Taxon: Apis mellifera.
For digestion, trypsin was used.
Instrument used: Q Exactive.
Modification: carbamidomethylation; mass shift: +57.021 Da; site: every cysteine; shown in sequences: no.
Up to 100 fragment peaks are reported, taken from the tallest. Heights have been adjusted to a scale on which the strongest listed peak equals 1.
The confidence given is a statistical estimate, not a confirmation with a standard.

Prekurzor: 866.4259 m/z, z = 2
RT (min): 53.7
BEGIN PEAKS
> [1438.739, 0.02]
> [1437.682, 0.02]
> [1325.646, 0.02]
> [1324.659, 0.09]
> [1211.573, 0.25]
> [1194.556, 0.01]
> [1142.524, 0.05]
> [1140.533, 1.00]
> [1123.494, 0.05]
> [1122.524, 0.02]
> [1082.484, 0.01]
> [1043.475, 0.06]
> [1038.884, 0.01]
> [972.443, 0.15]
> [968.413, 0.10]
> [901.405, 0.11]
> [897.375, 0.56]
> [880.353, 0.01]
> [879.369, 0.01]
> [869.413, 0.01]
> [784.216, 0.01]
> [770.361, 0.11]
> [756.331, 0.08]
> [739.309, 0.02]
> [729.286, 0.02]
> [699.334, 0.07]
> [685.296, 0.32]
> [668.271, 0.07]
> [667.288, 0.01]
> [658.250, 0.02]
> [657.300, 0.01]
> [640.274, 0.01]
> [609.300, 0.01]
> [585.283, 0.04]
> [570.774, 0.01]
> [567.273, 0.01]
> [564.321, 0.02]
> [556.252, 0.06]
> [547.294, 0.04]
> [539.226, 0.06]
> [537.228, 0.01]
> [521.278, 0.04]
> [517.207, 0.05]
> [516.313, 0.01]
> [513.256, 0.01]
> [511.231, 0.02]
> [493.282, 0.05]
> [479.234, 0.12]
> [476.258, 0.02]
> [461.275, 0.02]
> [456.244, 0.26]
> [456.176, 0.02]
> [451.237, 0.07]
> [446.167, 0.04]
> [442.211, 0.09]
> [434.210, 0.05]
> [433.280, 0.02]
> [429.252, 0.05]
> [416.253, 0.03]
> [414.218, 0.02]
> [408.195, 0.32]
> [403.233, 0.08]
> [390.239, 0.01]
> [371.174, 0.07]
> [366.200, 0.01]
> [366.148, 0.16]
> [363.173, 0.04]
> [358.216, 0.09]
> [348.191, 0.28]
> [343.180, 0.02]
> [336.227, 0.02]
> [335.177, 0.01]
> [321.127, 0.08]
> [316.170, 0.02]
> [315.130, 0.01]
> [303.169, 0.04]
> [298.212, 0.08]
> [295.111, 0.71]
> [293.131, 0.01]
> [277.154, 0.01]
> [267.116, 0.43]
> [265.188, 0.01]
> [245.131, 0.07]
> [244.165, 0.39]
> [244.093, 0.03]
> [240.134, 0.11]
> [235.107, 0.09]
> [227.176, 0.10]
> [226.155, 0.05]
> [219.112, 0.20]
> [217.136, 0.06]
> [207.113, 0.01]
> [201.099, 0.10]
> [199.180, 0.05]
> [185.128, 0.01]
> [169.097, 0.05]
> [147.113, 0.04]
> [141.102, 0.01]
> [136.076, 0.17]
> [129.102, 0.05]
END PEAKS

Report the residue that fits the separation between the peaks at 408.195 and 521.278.
Peak-to-peak difference 113.083; matches leucine or isoleucine (L/I), residue mass 113.084.

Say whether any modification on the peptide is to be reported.
No modifications to list.

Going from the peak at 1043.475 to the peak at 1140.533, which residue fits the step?
Spacing 97.058 -> proline (P), residue mass 97.053.

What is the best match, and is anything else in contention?
YMILAPAAMANEPDPK
Certainty: 99%

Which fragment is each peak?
{"147.113": "y1", "244.165": "y2", "456.244": "y4", "585.283": "y5", "699.334": "y6", "770.361": "y7", "901.405": "y8", "972.443": "y9", "1043.475": "y10", "1140.533": "y11", "570.774": "y11(2+)", "1211.573": "y12", "1324.659": "y13", "295.111": "b2", "408.195": "b3", "521.278": "b4", "129.102": "y1-H2O", "226.155": "y2-H2O", "567.273": "y5-H2O", "1122.524": "y11-H2O", "1123.494": "y11-NH3", "1194.556": "y12-NH3", "267.116": "a2", "493.282": "a4", "141.102": "int AP-CO", "169.097": "int AP", "185.128": "int LA", "199.180": "int IL-CO", "217.136": "int MI-CO", "227.176": "int IL", "240.134": "int APA", "244.093": "int NE", "245.131": "int MI", "298.212": "int ILA", "315.130": "int ANE", "358.216": "int MIL", "371.174": "int PAAM", "429.252": "int MILA", "442.211": "int PAAMA", "446.167": "int MANE", "556.252": "int PAAMAN", "136.076": "Imm-Y"}

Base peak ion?
That's y11 at m/z 1140.533, in other words the last 11 residues (PAAMANEPDPK), charge 1+.

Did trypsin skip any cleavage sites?
None were missed.

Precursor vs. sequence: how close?
m/z calculated: 866.4259. Resulting error: 0.0 ppm.

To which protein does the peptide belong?
Myosin heavy chain, muscle isoform X18 (LOC409843, A0A7M7MLV4), residues 727 to 742.